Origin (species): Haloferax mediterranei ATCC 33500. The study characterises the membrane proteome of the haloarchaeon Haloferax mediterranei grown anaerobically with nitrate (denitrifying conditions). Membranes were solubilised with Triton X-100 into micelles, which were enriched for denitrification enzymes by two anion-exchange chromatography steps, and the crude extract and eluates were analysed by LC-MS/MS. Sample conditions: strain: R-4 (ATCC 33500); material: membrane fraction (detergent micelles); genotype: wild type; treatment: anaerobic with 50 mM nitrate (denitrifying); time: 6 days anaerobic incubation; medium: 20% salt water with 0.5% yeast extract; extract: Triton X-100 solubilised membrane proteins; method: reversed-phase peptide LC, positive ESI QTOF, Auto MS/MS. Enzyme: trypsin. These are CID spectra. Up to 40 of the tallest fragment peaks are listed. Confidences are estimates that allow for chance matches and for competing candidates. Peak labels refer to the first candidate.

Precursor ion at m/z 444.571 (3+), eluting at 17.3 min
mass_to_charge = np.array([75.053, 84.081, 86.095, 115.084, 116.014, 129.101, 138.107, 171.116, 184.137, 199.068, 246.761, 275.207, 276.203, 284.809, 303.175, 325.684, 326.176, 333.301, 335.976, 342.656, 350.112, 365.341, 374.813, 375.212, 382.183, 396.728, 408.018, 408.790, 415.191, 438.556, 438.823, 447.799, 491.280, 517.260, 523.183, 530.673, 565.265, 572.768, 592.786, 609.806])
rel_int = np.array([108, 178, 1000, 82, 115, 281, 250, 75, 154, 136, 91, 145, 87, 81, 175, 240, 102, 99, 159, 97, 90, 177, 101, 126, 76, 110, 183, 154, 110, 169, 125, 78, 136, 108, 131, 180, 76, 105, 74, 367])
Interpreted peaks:
  275.207 y2 +KK
  138.107 y2(2+)
  491.280 y4 +TD
  517.260 y8(2+)
  609.806 y10(2+) +GQ
  565.265 b5
  129.101 y1-H2O
  375.212 y6-H2O(2+)
  84.081 Imm-K-NH3
  86.095 Imm-L/I
ID: IGQHELYTDKK, almost certain, 99%
Modifications: none | Chemical formula: C59H94N16O19 | Monoisotopic mass: 1330.6881 Da | Intensity explained: 42% | Cleavages seen: 5 of 10 | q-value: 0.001 | Stretches of unproven order: G2-Q3, H4-E5, L6-Y7, T8-D9